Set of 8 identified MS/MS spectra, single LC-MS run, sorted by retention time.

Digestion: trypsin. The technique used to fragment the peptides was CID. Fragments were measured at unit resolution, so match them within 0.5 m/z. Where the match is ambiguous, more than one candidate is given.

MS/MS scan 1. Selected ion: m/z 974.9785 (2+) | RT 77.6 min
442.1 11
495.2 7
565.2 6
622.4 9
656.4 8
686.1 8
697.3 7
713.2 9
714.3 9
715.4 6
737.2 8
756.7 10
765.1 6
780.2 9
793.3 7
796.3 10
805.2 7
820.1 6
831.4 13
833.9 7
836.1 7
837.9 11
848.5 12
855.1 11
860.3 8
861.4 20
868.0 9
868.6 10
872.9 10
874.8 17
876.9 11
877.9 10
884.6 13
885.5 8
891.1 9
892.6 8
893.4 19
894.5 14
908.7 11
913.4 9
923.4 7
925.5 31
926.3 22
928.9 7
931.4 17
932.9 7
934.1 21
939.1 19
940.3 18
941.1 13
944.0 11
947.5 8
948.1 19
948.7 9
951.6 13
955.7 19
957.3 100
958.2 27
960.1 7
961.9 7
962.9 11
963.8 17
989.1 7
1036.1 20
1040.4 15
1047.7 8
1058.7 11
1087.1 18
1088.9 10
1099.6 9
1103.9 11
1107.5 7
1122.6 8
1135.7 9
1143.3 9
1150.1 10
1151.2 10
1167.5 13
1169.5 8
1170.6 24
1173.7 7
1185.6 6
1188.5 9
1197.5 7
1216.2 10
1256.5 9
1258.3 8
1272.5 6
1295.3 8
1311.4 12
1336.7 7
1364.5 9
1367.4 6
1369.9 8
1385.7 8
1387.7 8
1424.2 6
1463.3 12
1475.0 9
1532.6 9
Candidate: EAYLSESEFQTVFGITK (highly likely)
Share of listed intensity explained: 9%
Residues the ladder does not order: E1-S5, Q10-V12, F13-K17
Ion assignments: [(565.2, "y5"), (780.2, "b7"), (893.4, "y8"), (894.5, "y8 iso1"), (1040.4, "y9"), (1167.5, "b10-NH3"), (1169.5, "y10"), (1256.5, "y11"), (1385.7, "y12")]

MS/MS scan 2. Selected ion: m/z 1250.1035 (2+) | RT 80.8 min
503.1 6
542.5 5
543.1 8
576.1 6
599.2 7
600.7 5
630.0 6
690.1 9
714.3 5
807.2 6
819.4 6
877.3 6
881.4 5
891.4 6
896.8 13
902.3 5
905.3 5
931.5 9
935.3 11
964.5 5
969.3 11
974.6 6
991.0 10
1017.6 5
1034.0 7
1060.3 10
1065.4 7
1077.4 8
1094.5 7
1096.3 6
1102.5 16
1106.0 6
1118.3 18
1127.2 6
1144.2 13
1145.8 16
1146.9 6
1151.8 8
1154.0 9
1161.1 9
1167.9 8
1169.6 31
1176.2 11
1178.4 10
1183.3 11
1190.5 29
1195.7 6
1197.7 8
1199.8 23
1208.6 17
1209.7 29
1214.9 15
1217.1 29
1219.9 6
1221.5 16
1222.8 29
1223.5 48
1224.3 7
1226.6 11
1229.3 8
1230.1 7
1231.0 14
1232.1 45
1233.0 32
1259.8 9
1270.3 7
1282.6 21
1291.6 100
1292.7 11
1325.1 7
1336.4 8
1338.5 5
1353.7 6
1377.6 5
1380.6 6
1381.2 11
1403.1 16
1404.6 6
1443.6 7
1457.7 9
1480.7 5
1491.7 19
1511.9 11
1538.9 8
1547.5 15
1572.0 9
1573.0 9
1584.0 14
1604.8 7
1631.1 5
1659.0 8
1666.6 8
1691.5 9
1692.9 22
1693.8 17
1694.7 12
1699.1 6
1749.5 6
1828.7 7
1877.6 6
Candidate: GFVAEDEFLSIPEYSTNPLSQR (highly likely)
Share of listed intensity explained: 19%
Residues the ladder does not order: G1-F8, P12-E13, S15-T16, N17-P18, L19-R22
Ion assignments: [(503.1, "y4"), (714.3, "y6"), (877.3, "b8-H2O"), (902.3, "y8"), (1065.4, "y9"), (1077.4, "b10-H2O"), (1190.5, "b11-H2O"), (1208.6, "b11"), (1291.6, "y11"), (1292.7, "y11 iso1"), (1404.6, "y12"), (1491.7, "y13"), (1604.8, "y14")]

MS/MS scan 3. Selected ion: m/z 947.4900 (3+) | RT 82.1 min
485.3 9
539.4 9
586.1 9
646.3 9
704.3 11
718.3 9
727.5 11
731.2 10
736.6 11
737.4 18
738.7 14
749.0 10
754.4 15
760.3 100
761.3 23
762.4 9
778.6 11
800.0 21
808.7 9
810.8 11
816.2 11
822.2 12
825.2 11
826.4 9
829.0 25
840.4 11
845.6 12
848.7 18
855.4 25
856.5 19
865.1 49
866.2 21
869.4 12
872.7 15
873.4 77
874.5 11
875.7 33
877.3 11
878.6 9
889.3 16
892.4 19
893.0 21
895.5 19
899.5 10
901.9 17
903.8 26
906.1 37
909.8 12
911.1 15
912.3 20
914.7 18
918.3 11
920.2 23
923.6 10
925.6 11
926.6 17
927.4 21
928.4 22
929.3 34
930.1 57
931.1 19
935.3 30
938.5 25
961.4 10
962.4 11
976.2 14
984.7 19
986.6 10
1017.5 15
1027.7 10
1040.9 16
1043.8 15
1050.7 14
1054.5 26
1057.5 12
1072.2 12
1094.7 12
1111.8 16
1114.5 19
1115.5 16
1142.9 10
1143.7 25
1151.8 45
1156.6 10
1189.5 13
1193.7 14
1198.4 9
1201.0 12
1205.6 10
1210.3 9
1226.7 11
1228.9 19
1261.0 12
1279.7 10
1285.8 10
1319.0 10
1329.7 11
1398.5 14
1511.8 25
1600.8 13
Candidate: VVQLVNTASDEELLSQGLALNDDLQR (almost certain)
Share of listed intensity explained: 29%
Residues the ladder does not order: V1-L4, A8-E11, L18-A19, D22-R26
Ion assignments: [(539.4, "b5"), (646.3, "y5"), (737.4, "b7-NH3"), (754.4, "b7"), (760.3, "y6"), (761.3, "y6 iso1"), (778.6, "y14++"), (800.0, "b15++"), (873.4, "y7"), (874.5, "y7 iso1"), (892.4, "b17++"), (895.5, "b9-NH3"), (984.7, "b19++"), (1057.5, "y9"), (1094.7, "y20++"), (1114.5, "y10"), (1115.5, "y10 iso1"), (1151.8, "y21++"), (1156.6, "b11"), (1201.0, "y22++"), (1329.7, "y12"), (1511.8, "b14")]

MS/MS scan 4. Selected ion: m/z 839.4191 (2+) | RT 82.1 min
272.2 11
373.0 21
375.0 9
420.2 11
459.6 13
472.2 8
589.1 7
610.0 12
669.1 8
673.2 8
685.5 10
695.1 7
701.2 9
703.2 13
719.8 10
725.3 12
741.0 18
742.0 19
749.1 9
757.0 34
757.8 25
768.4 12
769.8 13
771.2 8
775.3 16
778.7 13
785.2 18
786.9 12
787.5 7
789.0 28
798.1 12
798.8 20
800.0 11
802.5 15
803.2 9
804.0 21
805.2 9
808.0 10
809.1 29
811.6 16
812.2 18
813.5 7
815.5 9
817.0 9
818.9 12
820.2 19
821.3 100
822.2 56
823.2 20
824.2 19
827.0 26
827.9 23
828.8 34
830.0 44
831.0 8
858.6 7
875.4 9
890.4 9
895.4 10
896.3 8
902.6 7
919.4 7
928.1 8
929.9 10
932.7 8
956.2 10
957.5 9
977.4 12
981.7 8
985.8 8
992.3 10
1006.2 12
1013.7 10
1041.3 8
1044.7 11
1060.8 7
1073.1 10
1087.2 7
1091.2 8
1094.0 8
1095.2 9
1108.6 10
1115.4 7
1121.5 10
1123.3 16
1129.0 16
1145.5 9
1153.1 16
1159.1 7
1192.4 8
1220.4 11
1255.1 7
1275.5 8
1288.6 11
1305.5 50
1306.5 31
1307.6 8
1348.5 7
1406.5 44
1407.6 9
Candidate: SELEQYLEEALTPR (almost certain)
Share of listed intensity explained: 17%
Residues the ladder does not order: S1-L3, E4-L7, P13-R14
Ion assignments: [(272.2, "y2"), (373.0, "y3"), (815.5, "y7"), (830.0, "precursor-H2O++"), (992.3, "b8"), (1121.5, "b9"), (1192.4, "b10"), (1305.5, "b11"), (1306.5, "b11 iso1"), (1348.5, "y11"), (1406.5, "b12"), (1407.6, "b12 iso1")]

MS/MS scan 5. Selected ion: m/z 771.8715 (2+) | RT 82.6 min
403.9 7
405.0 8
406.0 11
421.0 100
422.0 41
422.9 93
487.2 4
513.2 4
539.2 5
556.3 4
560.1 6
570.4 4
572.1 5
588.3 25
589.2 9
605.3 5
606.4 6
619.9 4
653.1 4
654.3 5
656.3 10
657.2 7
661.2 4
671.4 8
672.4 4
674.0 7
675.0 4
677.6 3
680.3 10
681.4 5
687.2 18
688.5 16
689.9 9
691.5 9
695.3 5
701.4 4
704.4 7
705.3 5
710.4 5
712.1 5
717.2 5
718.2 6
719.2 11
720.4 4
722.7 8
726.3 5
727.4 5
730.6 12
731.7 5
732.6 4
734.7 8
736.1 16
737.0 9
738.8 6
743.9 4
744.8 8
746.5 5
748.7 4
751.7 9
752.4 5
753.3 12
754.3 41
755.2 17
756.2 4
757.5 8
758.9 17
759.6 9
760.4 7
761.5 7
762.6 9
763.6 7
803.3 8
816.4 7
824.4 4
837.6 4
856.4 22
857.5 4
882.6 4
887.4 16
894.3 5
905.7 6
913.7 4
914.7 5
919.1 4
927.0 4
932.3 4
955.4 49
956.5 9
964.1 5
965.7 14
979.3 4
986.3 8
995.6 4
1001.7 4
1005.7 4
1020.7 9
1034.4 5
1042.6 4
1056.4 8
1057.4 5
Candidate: QVVTEVAEVTSSM(ox)F (highly likely)
Share of listed intensity explained: 19%
Residues the ladder does not order: Q1-V6, S11-F14
Ion assignments: [(487.2, "y4"), (539.2, "b5-H2O"), (588.3, "y5"), (589.2, "y5 iso1"), (656.3, "b6"), (687.2, "y6"), (710.4, "b7-NH3"), (727.4, "b7"), (816.4, "y7"), (856.4, "b8"), (857.5, "b8 iso1"), (887.4, "y8"), (955.4, "b9"), (956.5, "b9 iso1")]

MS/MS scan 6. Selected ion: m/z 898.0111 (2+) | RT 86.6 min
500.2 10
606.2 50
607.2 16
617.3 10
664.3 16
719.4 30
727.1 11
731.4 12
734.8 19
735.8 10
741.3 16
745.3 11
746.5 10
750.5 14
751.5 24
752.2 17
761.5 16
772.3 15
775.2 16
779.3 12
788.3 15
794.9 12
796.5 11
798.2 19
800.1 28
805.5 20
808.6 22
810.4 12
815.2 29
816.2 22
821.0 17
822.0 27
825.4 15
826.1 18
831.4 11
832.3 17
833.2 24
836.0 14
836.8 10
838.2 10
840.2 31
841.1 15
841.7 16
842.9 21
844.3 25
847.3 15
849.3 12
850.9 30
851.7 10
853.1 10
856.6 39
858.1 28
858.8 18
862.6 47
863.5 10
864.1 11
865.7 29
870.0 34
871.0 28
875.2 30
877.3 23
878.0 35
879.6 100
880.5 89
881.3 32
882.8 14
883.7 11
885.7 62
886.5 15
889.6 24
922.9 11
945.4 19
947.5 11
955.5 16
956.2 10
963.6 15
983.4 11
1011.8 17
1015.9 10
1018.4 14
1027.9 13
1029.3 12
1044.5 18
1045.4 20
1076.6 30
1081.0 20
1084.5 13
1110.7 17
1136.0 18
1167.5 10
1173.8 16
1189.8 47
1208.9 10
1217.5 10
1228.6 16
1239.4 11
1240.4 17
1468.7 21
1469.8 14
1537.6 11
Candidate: LNVPVDLVLLLNQC(cam)GK (highly likely)
Share of listed intensity explained: 16%
Residues the ladder does not order: N2-V3, P4-L7, N12-K16
Ion assignments: [(606.2, "y5"), (607.2, "y5 iso1"), (719.4, "y6"), (751.5, "b7"), (832.3, "y7"), (841.7, "y15++"), (945.4, "y8"), (963.6, "b9"), (1044.5, "y9"), (1076.6, "b10"), (1189.8, "b11"), (1468.7, "y13"), (1469.8, "y13 iso1")]

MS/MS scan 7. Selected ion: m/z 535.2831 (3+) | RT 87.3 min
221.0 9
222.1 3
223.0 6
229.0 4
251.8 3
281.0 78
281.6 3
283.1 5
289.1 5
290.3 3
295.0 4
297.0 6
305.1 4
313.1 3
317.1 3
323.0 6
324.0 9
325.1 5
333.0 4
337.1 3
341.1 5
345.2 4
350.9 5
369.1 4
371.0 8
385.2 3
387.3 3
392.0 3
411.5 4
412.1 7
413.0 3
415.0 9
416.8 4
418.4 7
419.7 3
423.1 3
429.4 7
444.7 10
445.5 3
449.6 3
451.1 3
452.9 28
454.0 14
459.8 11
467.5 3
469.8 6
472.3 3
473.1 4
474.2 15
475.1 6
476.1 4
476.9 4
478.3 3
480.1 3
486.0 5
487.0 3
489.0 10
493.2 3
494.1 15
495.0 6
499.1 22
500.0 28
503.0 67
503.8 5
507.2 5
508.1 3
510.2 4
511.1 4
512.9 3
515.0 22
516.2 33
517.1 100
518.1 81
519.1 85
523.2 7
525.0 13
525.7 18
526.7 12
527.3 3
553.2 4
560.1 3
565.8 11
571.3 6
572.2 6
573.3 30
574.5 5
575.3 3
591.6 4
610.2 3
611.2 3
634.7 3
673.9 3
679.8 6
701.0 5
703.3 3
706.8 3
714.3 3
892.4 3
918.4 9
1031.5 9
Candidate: GTVEALESMLVEVAR (almost certain)
Share of listed intensity explained: 26%
Residues the ladder does not order: G1-E4, A5-L6, S8-M9, V13-R15
Ion assignments: [(345.2, "y3"), (387.3, "b4"), (452.9, "y8++"), (459.8, "b9++"), (474.2, "y4"), (475.1, "y4 iso1"), (516.2, "b10++"), (517.1, "y9++"), (565.8, "b11++"), (571.3, "b6"), (573.3, "y5"), (574.5, "y5 iso1"), (918.4, "b9"), (1031.5, "b10")]

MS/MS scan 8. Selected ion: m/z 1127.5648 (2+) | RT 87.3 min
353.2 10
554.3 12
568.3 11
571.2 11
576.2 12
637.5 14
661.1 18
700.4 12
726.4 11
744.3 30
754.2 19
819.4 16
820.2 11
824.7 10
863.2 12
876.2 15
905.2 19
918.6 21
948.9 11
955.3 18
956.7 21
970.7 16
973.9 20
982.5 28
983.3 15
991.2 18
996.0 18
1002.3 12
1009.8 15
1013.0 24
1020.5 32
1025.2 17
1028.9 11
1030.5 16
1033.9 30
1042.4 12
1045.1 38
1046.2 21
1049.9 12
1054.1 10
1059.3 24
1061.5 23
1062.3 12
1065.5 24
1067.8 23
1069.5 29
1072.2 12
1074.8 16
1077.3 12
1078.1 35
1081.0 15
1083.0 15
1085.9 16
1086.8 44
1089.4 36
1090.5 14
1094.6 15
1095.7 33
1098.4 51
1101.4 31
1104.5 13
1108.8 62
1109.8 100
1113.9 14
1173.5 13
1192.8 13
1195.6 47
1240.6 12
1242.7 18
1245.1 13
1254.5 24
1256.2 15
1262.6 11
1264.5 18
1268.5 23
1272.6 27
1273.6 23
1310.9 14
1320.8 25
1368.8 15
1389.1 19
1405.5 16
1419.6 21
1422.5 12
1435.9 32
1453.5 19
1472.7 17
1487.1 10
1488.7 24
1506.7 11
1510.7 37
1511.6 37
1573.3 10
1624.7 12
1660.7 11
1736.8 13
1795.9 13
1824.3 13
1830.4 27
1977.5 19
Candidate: GLFSLILGEENVYAATDDAQK (almost certain)
Share of listed intensity explained: 15%
Residues the ladder does not order: G1-L5, G8-E10, A15-T16, D17-K21
Ion assignments: [(576.2, "y5"), (726.4, "b7-H2O"), (819.4, "y8"), (982.5, "y9"), (1173.5, "b11"), (1195.6, "y11"), (1272.6, "b12"), (1273.6, "b12 iso1"), (1435.9, "b13"), (1506.7, "b14"), (1510.7, "y14"), (1511.6, "y14 iso1"), (1736.8, "y16")]